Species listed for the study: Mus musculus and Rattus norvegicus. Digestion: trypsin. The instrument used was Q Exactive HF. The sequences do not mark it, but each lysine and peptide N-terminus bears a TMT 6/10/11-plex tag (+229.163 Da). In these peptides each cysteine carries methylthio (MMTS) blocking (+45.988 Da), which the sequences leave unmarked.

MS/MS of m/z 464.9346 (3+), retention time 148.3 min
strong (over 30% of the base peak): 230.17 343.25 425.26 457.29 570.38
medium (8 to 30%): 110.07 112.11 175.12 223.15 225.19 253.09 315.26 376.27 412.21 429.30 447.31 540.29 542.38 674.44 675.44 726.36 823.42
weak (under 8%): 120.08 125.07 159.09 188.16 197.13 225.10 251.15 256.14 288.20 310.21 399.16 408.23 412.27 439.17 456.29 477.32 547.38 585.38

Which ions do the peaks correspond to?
{"175.12": "y1+ +R", "288.20": "y2+ +I", "425.26": "y3+ +H", "540.29": "y4+ +D", "726.36": "y5+ +W", "823.42": "y6+ +P", "412.21": "y6++", "343.25": "b1+ +L", "457.29": "b2+ +N", "570.38": "b3+ +I", "408.23": "y3-NH3+", "315.26": "a1+", "429.30": "a2+", "542.38": "a3+", "223.15": "int HI-CO", "225.10": "int DH-CO", "251.15": "int HI", "253.09": "int DH", "399.16": "int PWD", "439.17": "int WDH", "110.07": "imm. H", "159.09": "imm. W", "230.17": "tag ion"}

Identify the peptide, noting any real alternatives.
LNIPWDHIR - 99%

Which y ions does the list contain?
y1, y2, y3, y4, y5 and y6.

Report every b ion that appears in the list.
b1, b2 and b3.